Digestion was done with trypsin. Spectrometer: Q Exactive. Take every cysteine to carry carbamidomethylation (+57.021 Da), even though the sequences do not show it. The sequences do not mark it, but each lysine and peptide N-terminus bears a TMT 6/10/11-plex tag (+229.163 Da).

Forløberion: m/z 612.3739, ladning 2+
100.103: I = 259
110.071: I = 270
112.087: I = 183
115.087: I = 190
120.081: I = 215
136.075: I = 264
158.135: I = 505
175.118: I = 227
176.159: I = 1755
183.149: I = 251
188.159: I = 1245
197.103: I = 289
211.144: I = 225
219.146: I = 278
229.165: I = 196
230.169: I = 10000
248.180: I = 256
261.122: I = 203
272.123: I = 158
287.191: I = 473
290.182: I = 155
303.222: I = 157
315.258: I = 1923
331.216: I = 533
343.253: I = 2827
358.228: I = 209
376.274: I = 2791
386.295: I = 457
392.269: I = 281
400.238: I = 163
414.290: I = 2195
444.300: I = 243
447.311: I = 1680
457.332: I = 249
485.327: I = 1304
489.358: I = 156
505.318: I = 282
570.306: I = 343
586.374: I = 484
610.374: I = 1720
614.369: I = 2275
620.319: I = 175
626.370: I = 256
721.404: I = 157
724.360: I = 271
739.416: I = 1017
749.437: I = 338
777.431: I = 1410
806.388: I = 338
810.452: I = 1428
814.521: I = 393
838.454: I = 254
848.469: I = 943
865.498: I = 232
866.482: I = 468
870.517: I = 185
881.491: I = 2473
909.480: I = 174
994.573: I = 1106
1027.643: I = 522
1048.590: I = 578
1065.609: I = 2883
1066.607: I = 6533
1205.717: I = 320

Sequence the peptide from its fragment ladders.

The precursor is at m/z 612.3739, its charge is 2+, and its neutral mass is 1222.733 Da.

y ions read from the C-terminal end; the starting point is water plus a proton (19.018):
y1 376.274: +357.256 = K(+229.16)
y2 447.311: +71.037 = A
y3 610.374: +163.063 = Y
y4 739.416: +129.042 = E
y5 810.452: +71.036 = A
y6 881.491: +71.039 = A
From the end of the y ladder to the whole peptide (MH+): 342.25 = L/I with the terminal +229.16

b ions read from the N-terminal end; the starting point is a proton (1.007):
b1 343.253: +342.246 = L/I with the terminal +229.16
b2 414.290: +71.037 = A
b3 485.327: +71.037 = A
b4 614.369: +129.042 = E
b5 777.431: +163.062 = Y
b6 848.469: +71.038 = A
Interval from the last b ion to the full peptide (MH+ less H2O): 357.26 = K(+229.16)

Peptide matched to the spectrum: LAAEYAK, computed mass 1222.733 Da. These steps cannot tell L from I.

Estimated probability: 99%
Ions assigned: 136.075 = imm. Y, 230.169 = whole tag, 272.123 = int. AAE, 315.258 = a1, 343.253 = b1, 376.274 = y1, 386.295 = a2, 414.290 = b2, 447.311 = y2, 457.332 = a3, 485.327 = b3, 586.374 = a4, 610.374 = y3, 614.369 = b4, 721.404 = y4-H2O, 739.416 = y4, 749.437 = a5, 777.431 = b5, 810.452 = y5, 848.469 = b6, 881.491 = y6